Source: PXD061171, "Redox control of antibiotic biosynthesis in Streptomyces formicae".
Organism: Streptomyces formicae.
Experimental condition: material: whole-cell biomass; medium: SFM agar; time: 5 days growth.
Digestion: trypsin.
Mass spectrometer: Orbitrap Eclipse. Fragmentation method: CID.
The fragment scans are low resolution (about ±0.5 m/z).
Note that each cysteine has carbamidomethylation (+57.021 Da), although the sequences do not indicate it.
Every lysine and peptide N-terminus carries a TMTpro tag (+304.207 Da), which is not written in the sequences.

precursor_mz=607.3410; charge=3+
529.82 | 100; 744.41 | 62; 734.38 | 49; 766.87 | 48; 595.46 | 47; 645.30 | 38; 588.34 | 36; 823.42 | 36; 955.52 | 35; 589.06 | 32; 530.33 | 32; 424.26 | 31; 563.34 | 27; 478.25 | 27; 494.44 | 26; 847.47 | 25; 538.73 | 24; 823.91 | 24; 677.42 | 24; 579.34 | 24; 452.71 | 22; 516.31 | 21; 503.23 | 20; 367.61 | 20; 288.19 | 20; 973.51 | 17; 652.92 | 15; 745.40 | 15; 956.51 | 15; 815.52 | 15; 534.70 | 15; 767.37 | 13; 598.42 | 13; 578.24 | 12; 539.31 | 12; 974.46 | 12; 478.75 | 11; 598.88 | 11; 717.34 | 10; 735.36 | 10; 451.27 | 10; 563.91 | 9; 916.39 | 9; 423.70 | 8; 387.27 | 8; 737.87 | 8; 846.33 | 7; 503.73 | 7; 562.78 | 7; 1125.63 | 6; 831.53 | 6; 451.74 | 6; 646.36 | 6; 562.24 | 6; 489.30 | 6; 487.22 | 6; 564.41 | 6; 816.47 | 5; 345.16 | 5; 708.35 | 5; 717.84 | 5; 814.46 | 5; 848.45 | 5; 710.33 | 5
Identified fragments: 288.19 is y2; 387.27 is y3; 516.31 is y4; 645.30 is y5; 744.41 is y6; 815.52 is y7; 916.39 is y8; 973.51 is y9; 487.22 is y9(2+); 578.24 is b3; 734.38 is b5; 847.47 is b6; 424.26 is b6(2+); 452.71 is b7(2+); 503.23 is b8(2+); 538.73 is b9(2+); 588.34 is b10(2+); 652.92 is b11(2+); 717.34 is b12(2+); 766.87 is b13(2+); 823.42 is b14(2+); 478.25 is y9-H2O(2+); 1125.63 is y11-H2O; 563.34 is y11-H2O(2+); 494.44 is b8-H2O(2+); 529.82 is b9-H2O(2+); 579.34 is b10-H2O(2+); 708.35 is b12-H2O(2+); 814.46 is b14-H2O(2+); 677.42 is b4 or y13-H2O(2+); 646.36 is y5 isotope; 735.36 is b5 isotope; 745.40 is y6 isotope; 816.47 is y7 isotope; 848.45 is b6 isotope; 974.46 is y9 isotope
Proposed sequence: SGEVGLGTAVEEVLR
Confidence: 99%
Other contenders: none in contention
Mods: only the fixed ones
Chemical formula: C72[13C]7H135N19[15N]2O27
Mass error: -0.0 ppm
Explained intensity: 68%
Bond coverage: 11 of 14
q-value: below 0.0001
Protein: Putative cytochrome P450 hydroxylase (KY5_0655c, A0A291Q2C3)
Position in protein: 268-282
Organism: Streptomyces formicae